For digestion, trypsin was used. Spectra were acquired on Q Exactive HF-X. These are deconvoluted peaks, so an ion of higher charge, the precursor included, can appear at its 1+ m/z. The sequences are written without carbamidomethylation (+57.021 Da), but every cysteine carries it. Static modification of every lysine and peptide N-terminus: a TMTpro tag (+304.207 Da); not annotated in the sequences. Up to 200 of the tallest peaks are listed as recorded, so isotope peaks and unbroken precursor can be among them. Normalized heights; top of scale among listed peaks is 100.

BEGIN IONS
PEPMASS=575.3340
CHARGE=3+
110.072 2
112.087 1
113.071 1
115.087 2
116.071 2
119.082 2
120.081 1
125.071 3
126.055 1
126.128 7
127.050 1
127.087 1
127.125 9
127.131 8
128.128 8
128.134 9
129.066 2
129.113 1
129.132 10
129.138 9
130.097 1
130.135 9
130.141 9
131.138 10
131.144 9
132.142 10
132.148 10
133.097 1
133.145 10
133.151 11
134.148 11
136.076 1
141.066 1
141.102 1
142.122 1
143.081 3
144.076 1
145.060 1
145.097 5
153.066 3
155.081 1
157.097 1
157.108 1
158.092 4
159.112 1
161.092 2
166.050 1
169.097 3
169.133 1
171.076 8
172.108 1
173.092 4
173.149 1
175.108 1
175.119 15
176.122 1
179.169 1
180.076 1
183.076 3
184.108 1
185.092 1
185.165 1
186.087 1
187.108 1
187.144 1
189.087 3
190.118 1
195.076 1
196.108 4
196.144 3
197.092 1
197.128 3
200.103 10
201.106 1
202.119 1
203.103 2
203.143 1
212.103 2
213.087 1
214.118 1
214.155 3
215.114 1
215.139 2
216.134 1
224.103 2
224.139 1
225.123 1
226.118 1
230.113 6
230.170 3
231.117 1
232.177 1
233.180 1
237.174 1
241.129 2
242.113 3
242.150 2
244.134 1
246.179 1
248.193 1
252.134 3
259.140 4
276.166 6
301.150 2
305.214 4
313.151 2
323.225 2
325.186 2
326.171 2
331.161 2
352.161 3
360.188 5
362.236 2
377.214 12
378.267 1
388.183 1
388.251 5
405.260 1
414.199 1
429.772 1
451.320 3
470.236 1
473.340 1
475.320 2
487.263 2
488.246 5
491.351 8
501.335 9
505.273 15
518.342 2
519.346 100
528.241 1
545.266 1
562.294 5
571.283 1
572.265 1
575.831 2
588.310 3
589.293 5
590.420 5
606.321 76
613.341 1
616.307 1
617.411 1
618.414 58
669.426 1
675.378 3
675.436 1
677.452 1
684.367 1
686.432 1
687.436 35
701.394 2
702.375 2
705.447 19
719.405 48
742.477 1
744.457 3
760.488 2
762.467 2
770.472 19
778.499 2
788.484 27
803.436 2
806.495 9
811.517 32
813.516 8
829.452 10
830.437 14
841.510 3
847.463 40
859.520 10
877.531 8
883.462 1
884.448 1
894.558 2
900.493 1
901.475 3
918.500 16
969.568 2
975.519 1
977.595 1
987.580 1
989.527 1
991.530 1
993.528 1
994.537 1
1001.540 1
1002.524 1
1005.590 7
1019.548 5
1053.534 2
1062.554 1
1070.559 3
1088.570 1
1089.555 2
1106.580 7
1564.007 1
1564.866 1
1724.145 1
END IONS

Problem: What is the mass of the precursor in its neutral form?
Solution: A neutral mass of 1722.980 Da follows from (m/z − 1.00728) × 3.

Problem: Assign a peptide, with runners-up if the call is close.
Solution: TIVSTAQITQTTR [0.99]

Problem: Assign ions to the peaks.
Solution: 112.09 imm. R-NH3, 126.13 reporter, 127.13 reporter, 127.13 reporter, 128.13 reporter, 128.13 reporter, 129.11 imm. R, 129.13 reporter, 129.14 reporter, 130.14 reporter, 130.14 reporter, 131.14 reporter, 131.14 reporter, 132.14 reporter, 132.15 reporter, 133.15 reporter, 133.15 reporter, 134.15 reporter, 145.10 int. TA-CO, 155.08 int. TA-H2O, 157.11 y1-H2O, 158.09 y1-NH3, 159.11 int. VS-CO, 161.09 int. ST-CO, 169.10 int. VS-H2O, 171.08 int. ST-H2O, 172.11 int. AQ-CO, 173.09 int. TA, 175.11 int. TT-CO, 175.12 y1, 176.12 y1 13C, 185.09 int. TT-H2O, 187.11 int. VS, 187.14 int. IT-CO, 189.09 int. ST, 197.13 int. IT-H2O, 200.10 int. AQ, 201.11 int. AQ 13C, 202.12 int. TQ-CO, 203.10 int. TT, 212.10 int. TQ-H2O, 214.16 int. QI-CO, 215.14 int. IT, 230.11 int. TQ, 231.12 int. TQ 13C, 242.15 int. QI, 244.13 y4-H2O++, 259.14 y2-NH3, 276.17 y2, 301.15 int. TAQ, 305.21 tag ion, 313.15 int. TQT-H2O, 331.16 int. TQT, 360.19 y3-NH3, 377.21 y3, 378.27 a1, 388.18 int. STAQ, 487.26 y4-H2O, 488.25 y4-NH3, 491.35 a2, 501.34 b2-H2O, 505.27 y4, 519.35 b2, 588.31 y5-H2O, 589.29 y5-NH3, 590.42 a3, 606.32 y5, 618.41 b3, 677.45 a4, 687.44 b4-H2O, 701.39 y6-H2O, 702.38 y6-NH3, 705.45 b4, 719.41 y6, 778.50 a5, 788.48 b5-H2O, 806.50 b5, 829.45 y7-H2O, 830.44 y7-NH3, 847.46 y7, 859.52 b6-H2O, 877.53 b6, 900.49 y8-H2O, 901.48 y8-NH3, 918.50 y8, 977.60 a7, 987.58 b7-H2O, 1001.54 y9-H2O, 1002.52 y9-NH3, 1005.59 b7, 1019.55 y9, 1088.57 y10-H2O, 1089.56 y10-NH3, 1106.58 y10

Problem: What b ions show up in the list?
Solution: b2, b3, b4, b5, b6 and b7.

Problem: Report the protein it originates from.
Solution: Titin (TTN, A0A9F5I8Y1), residues 207 to 219.

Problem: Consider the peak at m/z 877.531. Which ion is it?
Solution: The signal at m/z 877.531 corresponds to b6, namely the first 6 residues (TIVSTA), charge 1+.